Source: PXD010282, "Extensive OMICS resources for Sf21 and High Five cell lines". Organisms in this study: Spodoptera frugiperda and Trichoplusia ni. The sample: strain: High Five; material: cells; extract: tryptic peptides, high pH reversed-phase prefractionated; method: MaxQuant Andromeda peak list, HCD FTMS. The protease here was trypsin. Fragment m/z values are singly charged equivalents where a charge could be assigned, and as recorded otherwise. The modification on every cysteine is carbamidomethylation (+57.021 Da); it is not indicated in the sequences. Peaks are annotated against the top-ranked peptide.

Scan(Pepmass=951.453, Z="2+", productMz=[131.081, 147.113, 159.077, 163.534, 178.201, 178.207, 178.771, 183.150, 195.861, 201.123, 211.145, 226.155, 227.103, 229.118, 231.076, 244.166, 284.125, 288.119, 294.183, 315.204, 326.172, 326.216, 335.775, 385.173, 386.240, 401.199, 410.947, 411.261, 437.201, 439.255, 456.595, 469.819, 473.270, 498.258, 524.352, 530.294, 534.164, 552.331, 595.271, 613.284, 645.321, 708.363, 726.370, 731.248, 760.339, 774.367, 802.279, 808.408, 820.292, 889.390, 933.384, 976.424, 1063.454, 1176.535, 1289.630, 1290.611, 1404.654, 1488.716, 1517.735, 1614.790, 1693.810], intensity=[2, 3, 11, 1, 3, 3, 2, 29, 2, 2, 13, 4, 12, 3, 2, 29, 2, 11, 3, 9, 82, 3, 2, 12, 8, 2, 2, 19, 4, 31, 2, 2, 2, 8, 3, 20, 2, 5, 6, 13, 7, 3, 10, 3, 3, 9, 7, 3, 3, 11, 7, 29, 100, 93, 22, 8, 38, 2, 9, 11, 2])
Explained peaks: 147.113 = y1; 244.166 = y2; 315.204 = y3; 386.240 = y4; 473.270 = y5; 530.294 = y6; 645.321 = y7; 774.367 = y8; 889.390 = y9; 976.424 = y10; 1063.454 = y11; 1176.535 = y12; 1289.630 = y13; 1404.654 = y14; 1517.735 = y15; 1614.790 = y16; 159.077 = b2; 288.119 = b3; 385.173 = b4; 498.258 = b5; 613.284 = b6; 726.370 = b7; 226.155 = y2-H2O; 595.271 = b6-H2O; 708.363 = b7-H2O; 131.081 = a2; 183.150 = PI-CO internal; 201.123 = LS internal; 211.145 = PI internal; 227.103 = EP internal; 229.118 = ID internal; 284.125 = GEP internal; 326.172 = PID internal; 439.255 = PIDI internal
Peptide call: TGEPIDILSSDEDGSAAPK
Reliability: 99%
Modifications: none; Share of listed intensity explained: 87%; Cleavages seen: 17 of 18; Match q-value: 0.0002; From protein: Nuclear valosin-containing protein-like (LOC113495566, A0A7E5VP84); Protein positions: 125-143; Organism: Trichoplusia ni; Observed mass: 1900.891 Da